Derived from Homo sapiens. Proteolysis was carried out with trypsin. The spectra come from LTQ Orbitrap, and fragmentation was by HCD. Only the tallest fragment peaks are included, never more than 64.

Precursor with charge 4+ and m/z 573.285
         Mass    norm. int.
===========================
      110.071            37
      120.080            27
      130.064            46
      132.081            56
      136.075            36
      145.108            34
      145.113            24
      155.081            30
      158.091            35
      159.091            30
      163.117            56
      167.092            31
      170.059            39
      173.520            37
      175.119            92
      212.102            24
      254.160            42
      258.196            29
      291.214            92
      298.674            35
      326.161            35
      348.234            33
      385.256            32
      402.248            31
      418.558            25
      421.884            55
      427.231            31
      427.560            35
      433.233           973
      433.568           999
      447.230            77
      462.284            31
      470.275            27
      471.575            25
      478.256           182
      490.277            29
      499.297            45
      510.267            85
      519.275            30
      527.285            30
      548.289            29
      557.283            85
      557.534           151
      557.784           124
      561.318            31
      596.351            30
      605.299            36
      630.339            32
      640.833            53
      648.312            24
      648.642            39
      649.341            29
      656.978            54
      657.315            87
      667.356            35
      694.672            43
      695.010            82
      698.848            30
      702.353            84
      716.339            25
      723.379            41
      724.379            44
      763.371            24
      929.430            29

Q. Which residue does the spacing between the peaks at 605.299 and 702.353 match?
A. For a gap of 97.054, the match is proline (P), with residue mass 97.053.

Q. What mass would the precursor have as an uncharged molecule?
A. From (m/z − 1.00728) × 4 we get 2289.111 Da.

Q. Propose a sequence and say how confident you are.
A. (itraq4)-LM(ox)ENTEDWRPRPGTGQSR
Match probability: 99%

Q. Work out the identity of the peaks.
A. [(145.108, "whole tag"), (158.091, "y1-NH3"), (159.091, "Imm-W"), (175.119, "y1"), (258.196, "b1"), (433.233, "y11³⁺"), (433.568, "y11³⁺+i"), (447.230, "y4"), (470.275, "b3-CH4SO"), (471.575, "y12³⁺"), (478.256, "y9²⁺"), (557.283, "parent-CH4SO⁴⁺"), (557.534, "parent-CH4SO⁴⁺+i"), (557.784, "parent-CH4SO⁴⁺+2i"), (605.299, "y6"), (640.833, "y11-NH3²⁺"), (648.312, "b4"), (649.341, "y11²⁺"), (702.353, "y7"), (929.430, "b7-CH4SO")]